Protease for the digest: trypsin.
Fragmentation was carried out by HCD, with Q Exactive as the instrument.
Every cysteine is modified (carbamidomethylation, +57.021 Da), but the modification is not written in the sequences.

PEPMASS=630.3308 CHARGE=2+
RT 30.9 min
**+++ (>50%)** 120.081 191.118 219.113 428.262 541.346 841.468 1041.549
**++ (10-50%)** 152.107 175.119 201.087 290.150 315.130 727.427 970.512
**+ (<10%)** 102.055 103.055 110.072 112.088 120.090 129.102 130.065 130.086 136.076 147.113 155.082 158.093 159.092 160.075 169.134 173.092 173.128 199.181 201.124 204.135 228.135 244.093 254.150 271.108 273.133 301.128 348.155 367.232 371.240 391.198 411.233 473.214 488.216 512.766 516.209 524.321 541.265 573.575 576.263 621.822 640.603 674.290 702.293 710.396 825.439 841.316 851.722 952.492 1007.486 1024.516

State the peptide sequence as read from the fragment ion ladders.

From precursor m/z 630.3308 and charge 2+, the neutral mass comes to 1258.647 Da.

y ions read from the C-terminal end; the starting point is water plus a proton (19.018):
y1 175.119: +156.101 = R
y ion 371.240: +196.121 = a gap that fits P + V (order open)
y ion 428.262: +57.022 = G
y ion 541.346: +113.084 = L/I
y ion 727.427: +186.081 = W
y ion 841.468: +114.041 = N
y ion 970.512: +129.044 = E
y ion 1041.549: +71.037 = A
Subtracting the last y ion from MH+: 218.11 = a gap that fits A + F (order open)

b series (read from the N-terminus; start 1.007, a proton):
b2 219.113: +218.106 = a gap that fits A + F (order open)
b3 290.150: +71.037 = A

From these steps alone: <218.106>AENWLG<196.121>R. Each L may be isoleucine.

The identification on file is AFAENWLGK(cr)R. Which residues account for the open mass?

AF weighs 218.106, for the gap of 218.106.
K(cr) weighs 196.121, for the gap of 196.121.
Total: 1258.646 Da calculated, 1258.647 Da from the precursor.

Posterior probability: 99%
Interpreted peaks:
  191.118 a2
  120.081 imm. F
  219.113 b2
  428.262 y3
  541.346 y4
  841.468 y6
  1041.549 y8
  727.427 y5
  970.512 y7
  175.119 y1
  290.150 b3
  201.087 AE internal
  315.130 AEN internal
  159.092 imm. W
  371.240 y2
  173.092 AE-CO internal
  254.150 GK(cr) internal
  1024.516 y8-NH3
  516.209 b5-NH3
  244.093 EN internal
  952.492 y7-H2O
  301.128 NW internal
  273.133 NW-CO internal
  348.155 FAE internal
  411.233 y3-NH3
  524.321 y4-NH3
  367.232 LGK(cr) internal
  710.396 y5-NH3
  102.055 imm. E
  158.093 y1-NH3
  702.293 b6-NH3
  512.766 y8-NH3^2+
  112.088 imm. R-NH3
  621.822 parent-NH3^2+